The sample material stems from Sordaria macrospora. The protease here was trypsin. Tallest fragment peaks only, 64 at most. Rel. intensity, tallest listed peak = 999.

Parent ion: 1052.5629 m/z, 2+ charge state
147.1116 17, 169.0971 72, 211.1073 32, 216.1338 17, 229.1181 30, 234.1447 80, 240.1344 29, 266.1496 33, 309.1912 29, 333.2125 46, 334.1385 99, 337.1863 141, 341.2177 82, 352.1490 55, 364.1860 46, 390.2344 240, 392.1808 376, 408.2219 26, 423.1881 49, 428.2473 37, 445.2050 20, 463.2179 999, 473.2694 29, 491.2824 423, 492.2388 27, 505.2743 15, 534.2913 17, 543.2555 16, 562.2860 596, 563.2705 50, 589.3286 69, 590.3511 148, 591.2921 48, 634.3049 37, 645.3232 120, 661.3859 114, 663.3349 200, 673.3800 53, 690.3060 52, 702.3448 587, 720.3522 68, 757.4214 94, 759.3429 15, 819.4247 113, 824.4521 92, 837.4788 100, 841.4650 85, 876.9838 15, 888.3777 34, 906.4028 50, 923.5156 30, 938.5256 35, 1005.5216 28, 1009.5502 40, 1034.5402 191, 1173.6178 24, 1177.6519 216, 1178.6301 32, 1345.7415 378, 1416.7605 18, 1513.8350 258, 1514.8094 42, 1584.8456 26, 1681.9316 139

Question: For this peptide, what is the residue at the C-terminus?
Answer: Residue: lysine (K).

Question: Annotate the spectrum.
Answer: [(147.1116, "y1"), (240.1344, "internal-APA"), (266.1496, "internal-PAP"), (334.1385, "b3-H2O"), (337.1863, "internal-APAP"), (341.2177, "y3"), (352.1490, "b3"), (408.2219, "internal-PAPAA"), (423.1881, "b4"), (428.2473, "y4"), (505.2743, "internal-PAPAPA"), (589.3286, "y12^2"), (673.3800, "y14^2"), (757.4214, "y16^2"), (837.4788, "y8"), (841.4650, "y18^2"), (876.9838, "y19^2"), (938.5256, "y9"), (1009.5502, "y10"), (1177.6519, "y12"), (1345.7415, "y14"), (1416.7605, "y15"), (1513.8350, "y16"), (1584.8456, "y17"), (1681.9316, "y18")]

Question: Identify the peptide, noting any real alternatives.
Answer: STYAPAPAPAPAATPLQASPPK
Confidence in the match: 0.99